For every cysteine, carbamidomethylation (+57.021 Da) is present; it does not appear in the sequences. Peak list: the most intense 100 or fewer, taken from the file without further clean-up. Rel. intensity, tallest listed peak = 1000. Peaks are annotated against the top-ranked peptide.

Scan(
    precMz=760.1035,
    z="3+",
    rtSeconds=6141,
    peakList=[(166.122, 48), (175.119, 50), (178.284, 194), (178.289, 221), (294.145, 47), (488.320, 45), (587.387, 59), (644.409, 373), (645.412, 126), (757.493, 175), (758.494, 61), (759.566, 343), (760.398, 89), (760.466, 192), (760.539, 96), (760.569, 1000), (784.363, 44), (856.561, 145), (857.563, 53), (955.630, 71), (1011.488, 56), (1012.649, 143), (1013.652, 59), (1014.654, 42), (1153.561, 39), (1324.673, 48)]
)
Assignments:
175.119	y1 +R
488.320	y4 +LLS
587.387	y5 +V
644.409	y6 +G
757.493	y7 +L
856.561	y8 +V
955.630	y9 +V
1012.649	y10 +G
784.363	b7
1011.488	b10 +GIG
1153.561	b12 +AA
645.412	y6 iso1
758.494	y7 iso1
857.563	y8 iso1
1013.652	y10 iso1
1014.654	y10 iso2
Potential peptides:
1) ENPWTGVGIGAAIGVVLGVLLSR, probability 99%
Modifications: none; Elemental formula: C104H172N28O29; Theoretical neutral mass: 2277.2845 Da; Matched intensity: 40%; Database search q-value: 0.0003; Protein match: Uncharacterized protein YqjD (yqjD, P64583); Protein's organism: Escherichia coli; Observed mass: 2277.289 Da

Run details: Sample species: Escherichia coli. The study develops and validates false-discovery-rate estimation for protein-protein interactions identified by crosslinking mass spectrometry in E. coli. In this dataset, complexes affinity-purified from E. coli K12 strains with endogenously SPA-tagged RpoB, NusG or YacL were crosslinked with the photoactivatable crosslinker sulfo-SDA. Crosslinked peptides were separated by size exclusion and acquired per fraction in duplicate injections to map the binding site of YacL on RNA polymerase. For digestion, trypsin was used. The instrument in this experiment was Orbitrap Fusion Lumos.